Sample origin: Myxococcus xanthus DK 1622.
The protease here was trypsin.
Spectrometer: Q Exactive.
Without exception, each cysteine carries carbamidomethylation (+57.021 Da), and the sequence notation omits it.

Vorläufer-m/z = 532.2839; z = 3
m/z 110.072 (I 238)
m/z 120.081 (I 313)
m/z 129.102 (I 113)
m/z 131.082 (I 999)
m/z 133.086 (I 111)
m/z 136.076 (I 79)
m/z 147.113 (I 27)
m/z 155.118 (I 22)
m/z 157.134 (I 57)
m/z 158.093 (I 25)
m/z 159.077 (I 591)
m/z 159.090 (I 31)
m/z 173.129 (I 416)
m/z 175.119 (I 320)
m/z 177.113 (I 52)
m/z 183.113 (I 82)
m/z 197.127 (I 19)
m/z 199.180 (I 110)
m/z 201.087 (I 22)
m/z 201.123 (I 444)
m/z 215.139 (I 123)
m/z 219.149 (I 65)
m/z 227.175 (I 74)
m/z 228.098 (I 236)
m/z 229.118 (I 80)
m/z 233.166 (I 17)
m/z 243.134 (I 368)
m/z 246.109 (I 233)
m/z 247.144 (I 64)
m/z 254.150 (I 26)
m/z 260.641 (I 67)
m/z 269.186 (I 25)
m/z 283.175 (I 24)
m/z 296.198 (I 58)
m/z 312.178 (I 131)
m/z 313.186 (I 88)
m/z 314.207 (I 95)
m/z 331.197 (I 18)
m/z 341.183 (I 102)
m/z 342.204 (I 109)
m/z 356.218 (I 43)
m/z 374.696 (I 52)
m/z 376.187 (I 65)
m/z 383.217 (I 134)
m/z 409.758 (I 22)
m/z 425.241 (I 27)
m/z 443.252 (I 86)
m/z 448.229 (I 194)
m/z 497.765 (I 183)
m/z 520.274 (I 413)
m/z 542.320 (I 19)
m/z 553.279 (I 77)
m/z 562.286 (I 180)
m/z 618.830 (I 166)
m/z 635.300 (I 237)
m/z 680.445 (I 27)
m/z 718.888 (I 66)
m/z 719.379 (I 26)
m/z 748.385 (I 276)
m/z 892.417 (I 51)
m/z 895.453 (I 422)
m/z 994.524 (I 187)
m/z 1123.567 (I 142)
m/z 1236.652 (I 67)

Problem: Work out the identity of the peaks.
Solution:
175.119  y1 +R
312.178  y2 +H
383.217  y3 +A
520.274  y4 +H
260.641  y4^2
635.300  y5 +D
748.385  y6 +L
374.696  y6^2
895.453  y7 +F
448.229  y7^2
994.524  y8 +V
497.765  y8^2
1123.567  y9 +E
562.286  y9^2
1236.652  y10 +L
618.830  y10^2
718.888  y12^2 +SL
159.077  b2 +SA
246.109  b3 +S
158.093  y1-NH3
553.279  y9-H2O^2
228.098  b3-H2O
341.183  b4-H2O
131.082  a2
173.129  SL-CO internal
183.113  SL-H2O internal
199.180  LL-CO internal
201.123  SL internal
215.139  LE-CO internal
219.149  VF-CO internal
227.175  LL internal
229.118  EV internal
243.134  LE internal
247.144  VF internal
296.198  SLL-H2O internal
314.207  SLL internal
342.204  LEV internal
356.218  LLE internal
376.187  EVF internal
443.252  SLLE internal
110.072  imm H
120.081  imm F

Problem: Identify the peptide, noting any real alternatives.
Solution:
1. SASLLEVFLDHAHR: very strong

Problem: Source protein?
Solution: Long-chain fatty acid--CoA ligase (MXAN_7148, Q1CWG2), residues 2 to 15.